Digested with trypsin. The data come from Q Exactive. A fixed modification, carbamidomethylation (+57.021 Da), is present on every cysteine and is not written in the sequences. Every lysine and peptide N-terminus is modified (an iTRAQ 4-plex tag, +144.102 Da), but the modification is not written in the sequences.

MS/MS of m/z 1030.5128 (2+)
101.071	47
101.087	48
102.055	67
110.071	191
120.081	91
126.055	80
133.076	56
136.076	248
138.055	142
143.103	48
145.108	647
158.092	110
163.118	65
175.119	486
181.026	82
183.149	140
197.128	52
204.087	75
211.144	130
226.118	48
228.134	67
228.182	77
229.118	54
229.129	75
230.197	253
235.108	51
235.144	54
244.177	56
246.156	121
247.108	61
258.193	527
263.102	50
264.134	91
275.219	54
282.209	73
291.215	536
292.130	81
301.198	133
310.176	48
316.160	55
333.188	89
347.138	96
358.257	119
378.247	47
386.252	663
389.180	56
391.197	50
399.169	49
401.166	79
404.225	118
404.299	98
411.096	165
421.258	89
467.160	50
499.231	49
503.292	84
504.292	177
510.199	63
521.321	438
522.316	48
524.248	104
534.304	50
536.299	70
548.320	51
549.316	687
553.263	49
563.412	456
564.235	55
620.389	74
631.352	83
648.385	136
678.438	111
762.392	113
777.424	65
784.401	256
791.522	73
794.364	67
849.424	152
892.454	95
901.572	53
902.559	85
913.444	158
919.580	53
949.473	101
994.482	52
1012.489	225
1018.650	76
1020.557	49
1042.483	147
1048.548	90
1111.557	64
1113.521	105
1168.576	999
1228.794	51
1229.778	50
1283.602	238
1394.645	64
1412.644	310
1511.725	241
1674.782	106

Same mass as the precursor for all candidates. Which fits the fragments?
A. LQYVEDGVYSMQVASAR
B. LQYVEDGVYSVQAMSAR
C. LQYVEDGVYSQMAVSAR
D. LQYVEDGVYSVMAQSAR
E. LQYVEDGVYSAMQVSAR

Candidate A. Matched fragment ions of the b and y series: 23 for A, 20 for B, 21 for C, 20 for D and 20 for E.

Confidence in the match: 99%
Assignments: 1168.576 y11; 549.316 b3; 386.252 b2; 145.108 intact tag; 258.193 b1; 175.119 y1; 521.321 a3; 1412.644 y13; 230.197 a1; 136.076 Y immonium; 1511.725 y14; 1283.602 y12; 1012.489 y9; 849.424 y8; 648.385 b4; 246.156 y2; 358.257 a2; 404.225 y4; 762.392 y7; 158.092 y1-NH3; 1674.782 y15; 949.473 b7; 347.138 SMQ internal; 892.454 b6; 264.134 QY-CO internal; 1048.548 b8; 333.188 y3; 503.292 y5; 631.352 y6; 292.130 QY internal; 401.166 VEDG internal; 229.129 y2-NH3; 620.389 a4; 228.134 QV internal; 102.055 E immonium; 777.424 b5; 1394.645 y13-H2O; 1111.557 y10; 510.199 YSMQ internal; 316.160 y3-NH3; 229.118 VE internal; 994.482 y9-H2O; 391.197 QYV internal; 101.071 Q immonium